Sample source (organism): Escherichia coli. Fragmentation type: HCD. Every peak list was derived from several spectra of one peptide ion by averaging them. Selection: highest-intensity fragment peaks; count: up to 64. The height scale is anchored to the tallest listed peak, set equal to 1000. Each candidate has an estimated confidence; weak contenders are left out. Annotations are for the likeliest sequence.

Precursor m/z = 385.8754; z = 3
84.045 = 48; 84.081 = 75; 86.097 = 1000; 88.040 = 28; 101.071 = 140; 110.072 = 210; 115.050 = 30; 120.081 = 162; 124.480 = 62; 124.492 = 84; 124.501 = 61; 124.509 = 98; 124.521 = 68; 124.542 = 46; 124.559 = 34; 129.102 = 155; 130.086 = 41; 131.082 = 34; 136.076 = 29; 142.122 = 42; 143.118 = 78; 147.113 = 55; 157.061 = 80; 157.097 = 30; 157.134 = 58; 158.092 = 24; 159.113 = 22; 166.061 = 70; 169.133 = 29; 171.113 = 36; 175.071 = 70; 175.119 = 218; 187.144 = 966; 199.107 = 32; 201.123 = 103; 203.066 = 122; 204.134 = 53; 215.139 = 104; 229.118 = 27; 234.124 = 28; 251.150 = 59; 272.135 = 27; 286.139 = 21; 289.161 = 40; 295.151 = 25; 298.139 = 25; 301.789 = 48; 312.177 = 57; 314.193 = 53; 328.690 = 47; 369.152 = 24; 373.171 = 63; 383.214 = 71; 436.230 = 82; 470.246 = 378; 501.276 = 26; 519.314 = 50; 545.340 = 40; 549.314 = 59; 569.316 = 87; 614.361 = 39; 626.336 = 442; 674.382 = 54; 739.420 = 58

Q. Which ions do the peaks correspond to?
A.
m/z 175.12: y1
m/z 312.18: y2
m/z 383.21: y3
m/z 470.25: y4
m/z 569.32: y5
m/z 626.34: y6
m/z 739.42: y7
m/z 215.14: b2
m/z 158.09: y1-NH3
m/z 295.15: y2-NH3
m/z 187.14: a2
m/z 129.10: int(GV-CO)
m/z 143.12: int(IG-CO)
m/z 157.10: int(GV)
m/z 171.11: int(IG)
m/z 175.07: int(SD-CO)
m/z 201.12: int(LS)
m/z 203.07: int(SD)
m/z 229.12: int(DI)
m/z 286.14: int(DIG)
m/z 373.17: int(SDIG)
m/z 86.10: L/I immonium
m/z 88.04: D immonium
m/z 110.07: H immonium

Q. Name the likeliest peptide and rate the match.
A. TLSDIGVSAHR, high